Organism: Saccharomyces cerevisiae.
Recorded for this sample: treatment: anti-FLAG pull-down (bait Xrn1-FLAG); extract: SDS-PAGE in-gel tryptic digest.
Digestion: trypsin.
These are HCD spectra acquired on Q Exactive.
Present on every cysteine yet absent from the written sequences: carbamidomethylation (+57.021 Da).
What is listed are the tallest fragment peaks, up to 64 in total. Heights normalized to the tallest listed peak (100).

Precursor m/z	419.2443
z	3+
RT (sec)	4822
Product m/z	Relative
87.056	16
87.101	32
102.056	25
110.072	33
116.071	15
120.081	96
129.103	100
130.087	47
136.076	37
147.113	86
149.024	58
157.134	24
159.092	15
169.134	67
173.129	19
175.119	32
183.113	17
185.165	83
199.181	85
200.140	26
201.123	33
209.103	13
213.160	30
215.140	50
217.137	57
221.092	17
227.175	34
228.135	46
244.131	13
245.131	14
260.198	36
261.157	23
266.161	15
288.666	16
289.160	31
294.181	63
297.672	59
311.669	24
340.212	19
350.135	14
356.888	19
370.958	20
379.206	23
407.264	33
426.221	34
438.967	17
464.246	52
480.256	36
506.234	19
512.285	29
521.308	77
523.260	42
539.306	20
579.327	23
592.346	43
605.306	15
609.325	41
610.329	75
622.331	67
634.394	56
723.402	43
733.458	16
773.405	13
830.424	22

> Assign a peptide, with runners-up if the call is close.
KHAGEVLNLFK (99%)

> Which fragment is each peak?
{"y1+": 147.113, "y2+": 294.181, "y3+": 407.264, "y4+": 521.308, "y4++": 261.157, "y5+": 634.394, "y6+": 733.458, "b2+": 266.161, "b5+": 523.260, "b6+": 622.331, "b6++": 311.669, "y1-H2O+": 129.103, "y1-NH3+": 130.087, "b5-NH3+": 506.234, "b6-NH3+": 605.306, "imm. N": 87.056, "imm. E": 102.056, "imm. H": 110.072, "imm. F": 120.081}

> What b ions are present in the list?
b2, b5 and b6.

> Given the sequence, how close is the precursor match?
A theoretical m/z of 419.2434 puts the error at +2.1 ppm.